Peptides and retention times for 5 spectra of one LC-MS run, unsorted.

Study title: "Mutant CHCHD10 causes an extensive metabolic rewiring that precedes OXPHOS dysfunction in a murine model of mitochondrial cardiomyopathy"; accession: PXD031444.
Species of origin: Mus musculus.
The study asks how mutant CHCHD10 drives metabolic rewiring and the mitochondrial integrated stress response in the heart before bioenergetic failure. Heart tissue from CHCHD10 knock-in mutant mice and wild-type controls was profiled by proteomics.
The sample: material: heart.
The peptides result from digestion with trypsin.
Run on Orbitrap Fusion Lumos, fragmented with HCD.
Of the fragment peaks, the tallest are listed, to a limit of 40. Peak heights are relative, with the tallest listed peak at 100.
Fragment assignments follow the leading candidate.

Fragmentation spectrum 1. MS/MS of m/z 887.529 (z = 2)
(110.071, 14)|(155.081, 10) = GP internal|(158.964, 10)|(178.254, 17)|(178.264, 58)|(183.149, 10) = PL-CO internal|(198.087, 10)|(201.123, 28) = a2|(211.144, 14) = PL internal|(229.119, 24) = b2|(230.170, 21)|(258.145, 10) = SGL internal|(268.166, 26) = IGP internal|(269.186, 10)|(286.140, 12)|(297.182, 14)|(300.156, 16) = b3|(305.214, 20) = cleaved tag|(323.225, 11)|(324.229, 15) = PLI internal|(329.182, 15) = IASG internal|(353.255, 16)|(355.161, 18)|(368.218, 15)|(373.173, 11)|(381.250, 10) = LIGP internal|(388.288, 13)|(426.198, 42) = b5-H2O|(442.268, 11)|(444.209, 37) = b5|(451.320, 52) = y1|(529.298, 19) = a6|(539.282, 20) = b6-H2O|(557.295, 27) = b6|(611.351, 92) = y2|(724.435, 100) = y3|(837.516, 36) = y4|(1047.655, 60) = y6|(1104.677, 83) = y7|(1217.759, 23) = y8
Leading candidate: DIASGLIGPLILC(+57.02)K(+304.21)
Confidence: secure, 99%
Recorded at 102.2 min

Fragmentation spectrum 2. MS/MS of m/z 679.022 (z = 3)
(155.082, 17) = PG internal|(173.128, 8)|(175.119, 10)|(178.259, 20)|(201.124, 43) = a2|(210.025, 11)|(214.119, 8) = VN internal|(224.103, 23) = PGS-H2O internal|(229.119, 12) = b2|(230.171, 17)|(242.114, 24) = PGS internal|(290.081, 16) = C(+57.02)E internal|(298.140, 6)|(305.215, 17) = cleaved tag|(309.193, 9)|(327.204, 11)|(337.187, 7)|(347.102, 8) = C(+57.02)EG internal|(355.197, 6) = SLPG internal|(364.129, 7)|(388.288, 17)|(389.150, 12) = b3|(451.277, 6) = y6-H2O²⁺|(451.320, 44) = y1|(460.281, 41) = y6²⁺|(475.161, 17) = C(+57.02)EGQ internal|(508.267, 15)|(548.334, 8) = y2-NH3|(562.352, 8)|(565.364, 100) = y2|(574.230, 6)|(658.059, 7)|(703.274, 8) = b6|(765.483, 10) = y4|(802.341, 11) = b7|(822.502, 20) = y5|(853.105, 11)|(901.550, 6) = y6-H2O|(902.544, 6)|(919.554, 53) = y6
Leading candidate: DIC(+57.02)EGQVNSLPGSINK(+304.21)
Confidence: secure, 99%
Recorded at 50.3 min

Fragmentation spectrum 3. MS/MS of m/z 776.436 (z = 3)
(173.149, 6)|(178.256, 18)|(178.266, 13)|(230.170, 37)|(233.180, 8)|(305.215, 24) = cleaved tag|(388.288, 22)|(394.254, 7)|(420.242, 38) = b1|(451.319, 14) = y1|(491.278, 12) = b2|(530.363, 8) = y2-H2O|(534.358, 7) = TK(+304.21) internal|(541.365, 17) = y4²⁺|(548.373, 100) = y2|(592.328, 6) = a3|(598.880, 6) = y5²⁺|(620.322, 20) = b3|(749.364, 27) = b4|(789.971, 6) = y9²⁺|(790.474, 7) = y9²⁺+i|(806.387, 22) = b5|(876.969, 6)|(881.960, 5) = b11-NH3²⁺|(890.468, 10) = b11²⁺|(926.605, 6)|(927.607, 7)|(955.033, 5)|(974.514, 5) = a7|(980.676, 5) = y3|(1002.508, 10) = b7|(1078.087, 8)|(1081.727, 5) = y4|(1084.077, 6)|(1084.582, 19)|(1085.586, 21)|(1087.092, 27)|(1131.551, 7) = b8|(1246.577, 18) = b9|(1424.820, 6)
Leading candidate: (+304.21)-DAEEGPVEDTK(+304.21)PK(+304.21)
Confidence: secure, 99%
Recorded at 31.1 min

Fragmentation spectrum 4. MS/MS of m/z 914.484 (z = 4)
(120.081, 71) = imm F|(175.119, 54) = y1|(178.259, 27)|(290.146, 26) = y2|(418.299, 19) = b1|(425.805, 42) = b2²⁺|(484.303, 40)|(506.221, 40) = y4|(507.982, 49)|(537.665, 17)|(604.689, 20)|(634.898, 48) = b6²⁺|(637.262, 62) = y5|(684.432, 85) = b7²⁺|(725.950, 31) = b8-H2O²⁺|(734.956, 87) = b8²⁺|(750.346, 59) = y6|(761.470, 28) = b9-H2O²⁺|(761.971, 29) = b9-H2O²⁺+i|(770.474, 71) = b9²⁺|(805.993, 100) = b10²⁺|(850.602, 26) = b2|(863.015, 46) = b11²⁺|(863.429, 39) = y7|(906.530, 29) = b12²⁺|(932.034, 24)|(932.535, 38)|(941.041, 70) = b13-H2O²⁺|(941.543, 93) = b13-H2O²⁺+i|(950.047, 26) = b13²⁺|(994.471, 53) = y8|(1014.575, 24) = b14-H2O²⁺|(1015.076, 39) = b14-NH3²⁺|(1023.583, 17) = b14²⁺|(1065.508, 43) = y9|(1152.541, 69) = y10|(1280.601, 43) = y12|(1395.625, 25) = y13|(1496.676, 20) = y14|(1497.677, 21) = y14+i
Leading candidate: (+304.21)-IK(+304.21)PYGTVTAANSSFLTDGASAMLIMSEDR
Confidence: secure, 99%
Recorded at 100.8 min

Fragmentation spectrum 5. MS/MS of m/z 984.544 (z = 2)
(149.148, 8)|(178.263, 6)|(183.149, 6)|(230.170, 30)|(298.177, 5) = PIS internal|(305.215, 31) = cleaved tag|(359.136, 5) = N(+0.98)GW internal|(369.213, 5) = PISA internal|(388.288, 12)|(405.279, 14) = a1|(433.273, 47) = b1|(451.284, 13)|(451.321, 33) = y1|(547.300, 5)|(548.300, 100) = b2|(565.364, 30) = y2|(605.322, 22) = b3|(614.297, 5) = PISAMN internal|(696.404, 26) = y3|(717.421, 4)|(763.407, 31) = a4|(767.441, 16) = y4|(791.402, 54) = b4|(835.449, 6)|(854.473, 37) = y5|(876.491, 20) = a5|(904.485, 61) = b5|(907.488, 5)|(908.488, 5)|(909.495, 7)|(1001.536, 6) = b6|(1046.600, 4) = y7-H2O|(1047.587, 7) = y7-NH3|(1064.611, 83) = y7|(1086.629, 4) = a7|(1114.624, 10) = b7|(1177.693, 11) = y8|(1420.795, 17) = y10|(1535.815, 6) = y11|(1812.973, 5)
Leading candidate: (+304.21)-QN(+0.98)GWLPISAMNK(+304.21)
Confidence: probable, 90%
Recorded at 79.3 min